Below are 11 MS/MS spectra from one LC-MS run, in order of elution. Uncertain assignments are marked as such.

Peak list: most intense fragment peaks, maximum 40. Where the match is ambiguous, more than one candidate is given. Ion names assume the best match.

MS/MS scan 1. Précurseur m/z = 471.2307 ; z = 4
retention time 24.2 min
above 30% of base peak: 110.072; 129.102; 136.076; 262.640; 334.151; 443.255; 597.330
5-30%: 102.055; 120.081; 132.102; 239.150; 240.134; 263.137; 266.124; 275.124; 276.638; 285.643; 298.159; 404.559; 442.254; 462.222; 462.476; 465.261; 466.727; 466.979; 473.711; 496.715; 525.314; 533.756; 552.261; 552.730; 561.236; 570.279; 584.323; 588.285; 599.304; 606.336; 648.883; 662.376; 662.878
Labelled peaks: 132.102: y(1), 525.314: y(4), 662.376: y(5), 599.304: y(10)²⁺, 570.279: b(4), 285.643: b(4)²⁺, 496.715: b(8)²⁺, 561.236: b(9)²⁺, 276.638: b(4)-H2O²⁺, 334.151: b(5)-H2O²⁺, 102.055: a(1), 466.727: precursor-H2O⁴⁺, 266.124: int(HQ), 275.124: int(HH), 110.072: immonium H, 120.081: immonium F, 136.076: immonium Y, 466.979: precursor-H2O⁴⁺+i
Possible peptides: {"EFRHDSGYEVHHQKL": "almost certain"}
Share of listed intensity explained: 45% | Bonds covered: 7 of 14 | Protein: Amyloid-beta precursor protein (APP, P05067) | Peptide ends: one end was not made by the enzyme | Order not fixed by the main ion series: E1-H4, S6-Y8, H12-K14

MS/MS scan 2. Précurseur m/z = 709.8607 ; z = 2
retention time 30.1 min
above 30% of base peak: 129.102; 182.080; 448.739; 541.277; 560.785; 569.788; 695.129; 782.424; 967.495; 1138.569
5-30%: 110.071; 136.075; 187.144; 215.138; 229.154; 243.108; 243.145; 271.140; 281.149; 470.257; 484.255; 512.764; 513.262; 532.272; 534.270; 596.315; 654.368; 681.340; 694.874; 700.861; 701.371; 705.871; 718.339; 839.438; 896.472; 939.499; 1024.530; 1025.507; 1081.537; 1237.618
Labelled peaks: 182.080: y(1), 281.149: y(2), 654.368: b(8), 782.424: b(10), 839.438: b(11), 896.472: b(12), 448.739: b(12)²⁺, 967.495: b(13), 484.255: b(13)²⁺, 1024.530: b(14), 512.764: b(14)²⁺, 1081.537: b(15), 541.277: b(15)²⁺, 1138.569: b(16), 569.788: b(16)²⁺, 1237.618: b(17), 532.272: b(15)-H2O²⁺, 560.785: b(16)-H2O²⁺, 700.861: precursor-H2O²⁺, 243.108: int(GGAG), 271.140: int(GGGV), 136.075: immonium Y, 513.262: b(14)²⁺+i
Possible peptides: {"LAARGGAGGAGGAGGGVY": "almost certain"}
Share of listed intensity explained: 65% | Bonds covered: 9 of 17 | Protein: FERM domain-containing protein 4A (FRMD4A, Q9P2Q2) | Peptide ends: one end was not made by the enzyme | Order not fixed by the main ion series: L1-G8, G9-A10

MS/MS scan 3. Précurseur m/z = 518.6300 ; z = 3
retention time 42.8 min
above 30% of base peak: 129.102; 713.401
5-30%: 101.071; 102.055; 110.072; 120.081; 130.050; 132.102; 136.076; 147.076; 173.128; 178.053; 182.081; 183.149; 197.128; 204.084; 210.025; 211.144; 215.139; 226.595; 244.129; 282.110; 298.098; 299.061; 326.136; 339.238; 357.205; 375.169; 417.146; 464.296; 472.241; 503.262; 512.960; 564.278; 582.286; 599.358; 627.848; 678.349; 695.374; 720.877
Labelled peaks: 147.076: y(1), 375.169: y(3), 503.262: y(4), 713.401: y(6), 357.205: y(6)²⁺, 130.050: y(1)-NH3, 582.286: b(5)-H2O, 695.374: b(6)-H2O, 102.055: a(1), 215.139: a(2), 339.238: int(LKP), 101.071: immonium Q
Possible peptides: {"ELDKNLKPIKPMQ": "highly likely"}
Share of listed intensity explained: 33% | Bonds covered: 4 of 12 | Peptide ends: one end was not made by the enzyme | Order not fixed by the main ion series: E1-K7, P8-I9, P11-M12

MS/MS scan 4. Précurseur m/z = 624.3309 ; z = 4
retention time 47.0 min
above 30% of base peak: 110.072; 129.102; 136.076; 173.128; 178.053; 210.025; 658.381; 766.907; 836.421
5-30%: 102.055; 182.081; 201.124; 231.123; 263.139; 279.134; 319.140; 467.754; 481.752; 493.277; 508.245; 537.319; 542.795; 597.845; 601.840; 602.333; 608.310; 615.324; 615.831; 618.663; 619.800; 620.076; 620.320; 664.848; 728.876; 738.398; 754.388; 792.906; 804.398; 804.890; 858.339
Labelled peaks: 537.319: y(9)²⁺, 601.840: y(10)²⁺, 658.381: y(11)²⁺, 738.398: y(12)²⁺, 766.907: y(13)²⁺, 129.102: b(2)²⁺, 481.752: b(8)²⁺, 508.245: b(13)³⁺, 620.076: precursor-NH3⁴⁺, 102.055: immonium E
Possible peptides: {"KKKM[Oxidation]EDSVGC[Carbamidomethyl]LETAEEVKRKL": "highly likely"}
Share of listed intensity explained: 28% | Bonds covered: 7 of 20 | Protein: Myosin-9 (MYH9, P35579) | Peptide ends: one end was not made by the enzyme | Order not fixed by the main ion series: K3-V8, A14-L21

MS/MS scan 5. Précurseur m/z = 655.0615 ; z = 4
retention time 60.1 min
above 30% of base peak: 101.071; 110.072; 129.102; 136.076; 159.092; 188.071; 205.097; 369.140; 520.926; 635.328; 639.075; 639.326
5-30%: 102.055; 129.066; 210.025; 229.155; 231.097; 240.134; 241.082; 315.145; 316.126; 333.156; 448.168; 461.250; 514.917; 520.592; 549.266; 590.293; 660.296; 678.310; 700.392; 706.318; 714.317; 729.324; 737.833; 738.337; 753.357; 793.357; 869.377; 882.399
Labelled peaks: 205.097: y(1), 333.156: y(2), 461.250: y(3), 590.293: y(4), 753.357: y(5), 882.399: y(6), 315.145: y(2)-H2O, 316.126: y(2)-NH3, 241.082: b(2)-H2O, 369.140: b(3)-H2O, 706.318: b(6)-H2O, 869.377: b(7)-H2O, 737.833: b(12)-H2O²⁺, 738.337: b(12)-NH3²⁺, 102.055: a(1), 231.097: a(2), 549.266: int(YEKQ), 101.071: immonium Q, 110.072: immonium H, 136.076: immonium Y, 159.092: immonium W
Possible peptides: {"EEQLHSYPHKDQLQEYEKQW at M+2": "highly likely"}
Share of listed intensity explained: 52% | Bonds covered: 6 of 19 | Protein: YLP motif-containing protein 1 (YLPM1, P49750) | Order not fixed by the main ion series: E1-Q14

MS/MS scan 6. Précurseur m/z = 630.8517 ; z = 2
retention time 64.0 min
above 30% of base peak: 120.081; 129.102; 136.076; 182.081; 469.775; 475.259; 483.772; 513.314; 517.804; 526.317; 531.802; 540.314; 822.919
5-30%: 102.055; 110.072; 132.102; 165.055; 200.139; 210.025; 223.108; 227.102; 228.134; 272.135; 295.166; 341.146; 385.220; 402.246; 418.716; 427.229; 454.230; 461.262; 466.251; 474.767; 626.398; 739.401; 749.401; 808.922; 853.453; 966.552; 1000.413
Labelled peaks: 182.081: y(1), 295.166: y(2), 272.135: b(2), 385.220: b(3), 513.314: b(4), 853.453: b(7), 427.229: b(7)²⁺, 483.772: b(8)²⁺, 540.314: b(9)²⁺, 418.716: b(7)-NH3²⁺, 474.767: b(8)-H2O²⁺, 475.259: b(8)-NH3²⁺, 531.802: b(9)-NH3²⁺, 200.139: int(NL-CO), 227.102: int(PE), 228.134: int(NL), 341.146: int(PEN), 454.230: int(PENL), 102.055: immonium E, 136.076: immonium Y
Possible peptides: {"RDLKPENLLY": "more likely than not", "RDLKPENILY": "less likely"}
I/L variants: identical fragment masses.

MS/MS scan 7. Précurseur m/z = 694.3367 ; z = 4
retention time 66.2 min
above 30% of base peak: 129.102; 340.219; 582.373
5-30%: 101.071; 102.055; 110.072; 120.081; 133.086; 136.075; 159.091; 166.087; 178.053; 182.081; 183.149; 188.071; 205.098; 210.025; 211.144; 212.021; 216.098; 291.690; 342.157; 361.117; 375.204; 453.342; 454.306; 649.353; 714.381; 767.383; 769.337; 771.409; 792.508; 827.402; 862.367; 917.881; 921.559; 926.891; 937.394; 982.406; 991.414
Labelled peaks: 205.098: y(1), 342.157: y(2), 937.394: y(8), 769.337: y(13)²⁺, 862.367: y(15)²⁺, 926.891: y(16)²⁺, 991.414: y(17)²⁺, 582.373: b(5), 291.690: b(5)²⁺, 340.219: b(6)²⁺, 792.508: b(7), 921.559: b(8), 917.881: y(16)-H2O²⁺, 982.406: y(17)-H2O²⁺, 183.149: int(PL-CO), 211.144: int(PL), 101.071: immonium Q, 102.055: immonium E, 110.072: immonium H, 159.091: immonium W
Possible peptides: {"LRALQPLEEGEDEEKVSHQAGDHW at M+1": "highly likely"}
Share of listed intensity explained: 62% | Bonds covered: 9 of 23 | Protein: Major vault protein (MVP, Q14764) | Order not fixed by the main ion series: L1-Q5, G10-E11, D12-V16, S17-D22

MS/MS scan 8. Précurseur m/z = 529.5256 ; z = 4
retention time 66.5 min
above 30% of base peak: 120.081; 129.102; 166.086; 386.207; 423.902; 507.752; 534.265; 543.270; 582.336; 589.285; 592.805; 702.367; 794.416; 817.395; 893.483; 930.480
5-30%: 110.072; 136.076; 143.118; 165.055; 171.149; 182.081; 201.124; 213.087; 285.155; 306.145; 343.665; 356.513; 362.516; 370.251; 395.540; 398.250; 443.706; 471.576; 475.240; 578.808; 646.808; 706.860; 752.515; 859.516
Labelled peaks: 475.240: y(3), 589.285: y(4), 702.367: y(5), 817.395: y(6), 930.480: y(7), 343.665: b(5)²⁺, 443.706: b(7)²⁺, 507.752: b(8)²⁺, 543.270: b(9)²⁺, 362.516: b(9)³⁺, 592.805: b(10)²⁺, 395.540: b(10)³⁺, 706.860: b(12)²⁺, 471.576: b(12)³⁺, 534.265: b(9)-H2O²⁺
Possible peptides: {"RREEDAEKAVIDLNNRW at M+1": "almost certain"}
Share of listed intensity explained: 40% | Bonds covered: 9 of 16 | Protein: Splicing factor U2AF 35 kDa subunit (U2AF1, Q01081) | Order not fixed by the main ion series: R1-D5, A6-E7, N15-W17

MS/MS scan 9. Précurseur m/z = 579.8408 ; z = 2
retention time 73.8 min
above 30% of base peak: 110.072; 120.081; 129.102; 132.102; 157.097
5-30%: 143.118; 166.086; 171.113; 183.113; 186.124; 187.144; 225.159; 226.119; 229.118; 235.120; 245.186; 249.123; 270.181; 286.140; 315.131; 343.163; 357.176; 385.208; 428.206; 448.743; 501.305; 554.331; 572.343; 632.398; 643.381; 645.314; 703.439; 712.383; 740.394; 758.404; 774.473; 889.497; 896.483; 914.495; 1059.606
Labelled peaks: 132.102: y(1), 245.186: y(2), 632.398: y(6), 703.439: y(7), 774.473: y(8), 889.497: y(9), 1059.606: y(11), 157.097: b(2), 270.181: b(3), 385.208: b(4), 914.495: b(10), 896.483: b(10)-H2O, 448.743: b(10)-H2O²⁺, 129.102: a(2), 143.118: int(GL-CO), 171.113: int(GL), 186.124: int(GK), 229.118: int(LD), 286.140: int(GLD), 315.131: int(DAAG), 357.176: int(GLDA)
Possible peptides: {"VGLDAAGKTTIL": "almost certain"}
Share of listed intensity explained: 65% | Bonds covered: 8 of 11 | Peptide ends: one end was not made by the enzyme | Order not fixed by the main ion series: G7-T10

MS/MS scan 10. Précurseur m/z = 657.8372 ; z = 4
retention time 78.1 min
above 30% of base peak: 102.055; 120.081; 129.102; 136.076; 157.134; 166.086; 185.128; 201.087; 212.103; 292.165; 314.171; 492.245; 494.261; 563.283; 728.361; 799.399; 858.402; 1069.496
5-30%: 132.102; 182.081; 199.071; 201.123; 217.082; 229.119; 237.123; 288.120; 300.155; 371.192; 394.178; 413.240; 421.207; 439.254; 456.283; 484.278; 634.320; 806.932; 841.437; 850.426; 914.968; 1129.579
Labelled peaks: 166.086: y(1), 237.123: y(2), 494.261: y(4), 728.361: y(6), 799.399: y(7), 185.128: b(2), 314.171: b(3), 413.240: b(4), 484.278: b(5), 806.932: b(16)²⁺, 914.968: b(18)²⁺, 841.437: b(17)-H2O²⁺, 157.134: a(2), 456.283: a(5), 199.071: int(SE-H2O), 201.087: int(AE), 201.123: int(EV-CO), 217.082: int(SE), 229.119: int(EV), 288.120: int(EAS), 292.165: int(YK), 300.155: int(AEV), 371.192: int(AEVA), 421.207: int(YKE), 492.245: int(AYKE), 102.055: immonium E, 120.081: immonium F, 136.076: immonium Y
Possible peptides: {"LAEVASGEKKNSVVEASEAAYKEAF at M+1": "highly likely"}
Share of listed intensity explained: 75% | Bonds covered: 10 of 24 | Protein: 14-3-3 protein eta (YWHAH, Q04917) | Order not fixed by the main ion series: L1-A2, S6-A16, S17-E18, A20-Y21, K22-E23

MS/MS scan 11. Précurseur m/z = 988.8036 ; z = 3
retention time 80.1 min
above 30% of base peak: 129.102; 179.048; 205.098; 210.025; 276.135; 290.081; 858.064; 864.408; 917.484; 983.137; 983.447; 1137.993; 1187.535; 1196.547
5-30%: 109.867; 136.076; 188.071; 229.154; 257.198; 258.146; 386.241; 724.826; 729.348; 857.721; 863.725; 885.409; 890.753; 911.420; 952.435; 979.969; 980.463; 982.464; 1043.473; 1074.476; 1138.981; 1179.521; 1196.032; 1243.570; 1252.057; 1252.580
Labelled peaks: 205.098: y(1), 276.135: y(2), 979.969: y(17)²⁺, 257.198: b(2), 129.102: b(2)²⁺, 729.348: b(6), 1137.993: b(19)²⁺, 1187.535: b(20)²⁺, 724.826: b(12)-H2O²⁺, 982.464: precursor-H2O³⁺, 258.146: int(SVA), 386.241: int(KSVA), 980.463: y(17)²⁺+i
Possible peptides: {"KKNQDDFEC[Carbamidomethyl]VTTLEGHENEVKSVAW at M+1": "highly likely"}
Share of listed intensity explained: 39% | Bonds covered: 7 of 24 | Protein: Probable cytosolic iron-sulfur protein assembly protein CIAO1 (CIAO1, O76071) | Order not fixed by the main ion series: N3-D6, F7-E8, C9-E19, K21-V23

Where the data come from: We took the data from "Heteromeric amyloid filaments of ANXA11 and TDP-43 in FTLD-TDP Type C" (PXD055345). Sampled organism(s): Homo sapiens. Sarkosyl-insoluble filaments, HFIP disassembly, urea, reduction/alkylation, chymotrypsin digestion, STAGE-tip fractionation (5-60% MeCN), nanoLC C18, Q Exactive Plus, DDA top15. Experimental condition: material: prefrontal cortex, sarkosyl-insoluble filament extract; clinical group: FTLD-TDP type C; extract: sarkosyl-insoluble, chymotrypsin digest; fraction: 3. The enzyme used for digestion was chymotrypsin. Fragmentation: HCD; instrument: Q Exactive Plus.